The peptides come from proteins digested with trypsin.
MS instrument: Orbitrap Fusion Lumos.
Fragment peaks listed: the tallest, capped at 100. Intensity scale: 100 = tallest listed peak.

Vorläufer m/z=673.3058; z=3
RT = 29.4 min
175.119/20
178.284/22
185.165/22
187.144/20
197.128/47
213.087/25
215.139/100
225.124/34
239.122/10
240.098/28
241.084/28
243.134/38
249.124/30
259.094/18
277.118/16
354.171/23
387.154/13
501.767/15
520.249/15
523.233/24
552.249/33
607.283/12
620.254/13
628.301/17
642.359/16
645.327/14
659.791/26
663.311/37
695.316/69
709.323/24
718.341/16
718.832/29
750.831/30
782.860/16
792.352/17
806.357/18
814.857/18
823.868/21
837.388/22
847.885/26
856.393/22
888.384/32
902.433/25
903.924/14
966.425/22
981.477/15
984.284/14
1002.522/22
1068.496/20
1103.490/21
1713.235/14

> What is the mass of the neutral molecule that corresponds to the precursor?
In daltons, 2016.896, from (m/z − 1.00728) × 3.

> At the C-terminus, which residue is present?
R, that is, arginine.

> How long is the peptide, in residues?
Residue count: 17.

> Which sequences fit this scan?
1. ELEEQASQHEQSVNSM(ox)R, 99%

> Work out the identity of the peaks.
215.139: a2, 695.316: y12++, 243.134: b2, 663.311: y12-CH4SO++, 225.124: b2-H2O, 552.249: y9++, 888.384: y15++, 750.831: y13-NH3++, 241.084: internal EE-H2O, 659.791: y11++, 902.433: y8-CH4SO, 709.323: y6, 523.233: y4, 354.171: b3-H2O, 966.425: y8, 837.388: y7, 1103.490: y9, 823.868: y14++, 175.119: y1, 259.094: internal EE, 814.857: y14-H2O++, 520.249: y9-CH4SO++, 645.327: y6-CH4SO, 387.154: internal EEQ

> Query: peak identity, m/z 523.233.
It is y4 at m/z 523.233: the last 4 residues (NSMR), charge 1+.